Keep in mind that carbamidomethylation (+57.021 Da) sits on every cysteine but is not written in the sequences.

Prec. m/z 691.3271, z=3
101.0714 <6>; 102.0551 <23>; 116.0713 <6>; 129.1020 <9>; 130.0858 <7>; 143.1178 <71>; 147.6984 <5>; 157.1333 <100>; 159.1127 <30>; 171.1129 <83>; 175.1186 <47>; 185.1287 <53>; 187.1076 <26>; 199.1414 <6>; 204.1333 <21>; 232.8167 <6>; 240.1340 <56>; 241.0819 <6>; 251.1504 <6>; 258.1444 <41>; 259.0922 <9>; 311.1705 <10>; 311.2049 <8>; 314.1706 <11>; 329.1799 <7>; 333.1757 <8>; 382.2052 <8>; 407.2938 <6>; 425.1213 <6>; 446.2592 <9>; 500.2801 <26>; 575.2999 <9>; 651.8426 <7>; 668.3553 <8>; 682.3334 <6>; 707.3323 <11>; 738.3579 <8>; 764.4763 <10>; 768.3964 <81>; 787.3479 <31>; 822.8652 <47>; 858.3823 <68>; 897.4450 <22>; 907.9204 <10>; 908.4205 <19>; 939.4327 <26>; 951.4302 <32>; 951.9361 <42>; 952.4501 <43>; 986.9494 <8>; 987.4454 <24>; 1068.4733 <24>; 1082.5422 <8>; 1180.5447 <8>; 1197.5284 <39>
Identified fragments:
175.1186	y1 +R
500.2801	y4 +PLD
768.3964	y7 +PGN
897.4450	y8 +E
1082.5422	y10 +GK
707.3323	y13++ +DTD
787.3479	y14++ +C
822.8652	y15++ +A
858.3823	y16++ +A
907.9204	y17++ +V
951.4302	y18++ +S
986.9494	y19++ +A
171.1129	b2 +VA
258.1444	b3 +S
1180.5447	y11-NH3
240.1340	b3-H2O
143.1178	a2
159.1127	int. SV-CO
187.1076	int. SV
329.1799	int. ASVA
382.2052	int. GNPL
102.0551	Imm-E
908.4205	y17++ M+1
951.9361	y18++ M+1
Sequence: VASVAACDTDGKEPGNPLDR [0.99]
PTMs: only the fixed ones | Intensity explained: 62% | Backbone bonds with an ion: 12 of 19 | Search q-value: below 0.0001 | From protein: Transcription elongation factor, mitochondrial (Tefm, Q5SSK3) | Position in protein: 47-66 | Species: Mus musculus | Neutral mass: 2070.959 Da
Looks chimeric with: ALEESNYELEGK, charge 2, m/z 691.33; its peaks: b2 185.1287, y2 204.1333, b3 314.1706, y3 333.1757, y4 446.2592, y5 575.2999, y8 939.4327, y10 1197.5284

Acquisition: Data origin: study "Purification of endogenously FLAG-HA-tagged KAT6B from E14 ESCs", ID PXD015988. The sample analysed here came from Mus musculus. Experimental condition: strain: E14 embryonic stem cells; material: nuclear extract; genotype: endogenous N-terminal FLAG-HA-tagged Kat6b; treatment: FLAG affinity purification, bait KAT6B; extract: anti-FLAG pull-down eluate, in-gel trypsin digest. Digested with trypsin. Which instrument and fragmentation? Orbitrap Fusion Lumos and HCD.